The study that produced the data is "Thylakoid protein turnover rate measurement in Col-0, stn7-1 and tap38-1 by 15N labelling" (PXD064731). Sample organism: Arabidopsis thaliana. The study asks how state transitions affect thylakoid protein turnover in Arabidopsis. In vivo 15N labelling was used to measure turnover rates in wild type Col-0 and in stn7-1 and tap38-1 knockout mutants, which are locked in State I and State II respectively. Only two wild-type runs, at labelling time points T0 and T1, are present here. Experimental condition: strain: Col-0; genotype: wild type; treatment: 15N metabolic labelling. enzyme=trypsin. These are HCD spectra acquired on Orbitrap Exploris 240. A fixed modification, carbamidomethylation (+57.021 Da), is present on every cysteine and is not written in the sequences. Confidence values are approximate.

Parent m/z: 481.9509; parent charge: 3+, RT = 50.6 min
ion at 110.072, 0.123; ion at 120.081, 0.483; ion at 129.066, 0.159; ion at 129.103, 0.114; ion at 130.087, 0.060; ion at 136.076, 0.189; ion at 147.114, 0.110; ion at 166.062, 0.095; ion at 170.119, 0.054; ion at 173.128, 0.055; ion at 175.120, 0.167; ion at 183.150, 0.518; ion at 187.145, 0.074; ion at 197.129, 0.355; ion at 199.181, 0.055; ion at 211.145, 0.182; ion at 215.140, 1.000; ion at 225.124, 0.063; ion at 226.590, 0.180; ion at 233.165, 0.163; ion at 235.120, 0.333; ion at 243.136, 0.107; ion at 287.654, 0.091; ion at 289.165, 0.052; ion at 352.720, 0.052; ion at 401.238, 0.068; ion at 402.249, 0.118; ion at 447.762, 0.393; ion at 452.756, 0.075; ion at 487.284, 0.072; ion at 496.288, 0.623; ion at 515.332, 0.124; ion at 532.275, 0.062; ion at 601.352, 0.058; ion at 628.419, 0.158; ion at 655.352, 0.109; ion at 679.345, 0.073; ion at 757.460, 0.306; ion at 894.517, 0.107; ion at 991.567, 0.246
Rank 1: EIPLPHELILNR (75%)
Matched peaks: 215.14 is a2; 496.29 is y8^2+; 183.15 is internal IP-CO; 447.76 is y7^2+; 235.12 is internal PH; 757.46 is y6; 991.57 is y8; 211.15 is internal IP; 175.12 is y1; 628.42 is y5; 515.33 is y4; 110.07 is H immonium; 402.25 is y3; 243.14 is b2; 894.52 is y7; 487.28 is y8-H2O^2+; 225.12 is b2-H2O; 601.35 is y10^2+; 289.17 is y2